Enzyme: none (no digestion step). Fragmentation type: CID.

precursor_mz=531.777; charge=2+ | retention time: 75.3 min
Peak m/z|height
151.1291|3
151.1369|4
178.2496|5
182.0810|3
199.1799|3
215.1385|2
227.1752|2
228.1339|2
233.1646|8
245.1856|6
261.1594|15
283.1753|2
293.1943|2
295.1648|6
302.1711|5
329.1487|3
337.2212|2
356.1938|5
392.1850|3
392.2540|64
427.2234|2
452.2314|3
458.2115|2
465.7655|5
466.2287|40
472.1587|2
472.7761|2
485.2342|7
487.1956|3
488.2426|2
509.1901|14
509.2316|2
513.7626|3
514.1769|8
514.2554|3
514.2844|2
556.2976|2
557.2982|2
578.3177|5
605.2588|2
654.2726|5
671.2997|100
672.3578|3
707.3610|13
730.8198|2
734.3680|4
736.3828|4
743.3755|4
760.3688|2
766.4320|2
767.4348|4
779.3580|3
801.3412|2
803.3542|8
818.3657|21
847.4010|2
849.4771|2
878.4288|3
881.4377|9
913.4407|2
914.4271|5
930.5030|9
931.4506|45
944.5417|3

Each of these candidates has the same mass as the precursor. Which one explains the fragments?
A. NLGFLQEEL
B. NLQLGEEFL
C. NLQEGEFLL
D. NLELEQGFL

C; NLQEGEFLL. The number of matched b and y ions is 2 for A, 4 for B, 10 for C and 2 for D.

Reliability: 0.99
Annotated peaks:
ion	m/z
b6	671.2997
y3	392.2540
b8	931.4506
b7	818.3657
int. FL	261.1594
y6	707.3610
int. FL-CO	233.1646
b4	485.2342
y2	245.1856
b3	356.1938
b6-NH3	654.2726
y5	578.3177
b8-NH3	914.4271
y2-H2O	227.1752
b7-NH3	801.3412
b2	228.1339
b8-H2O	913.4407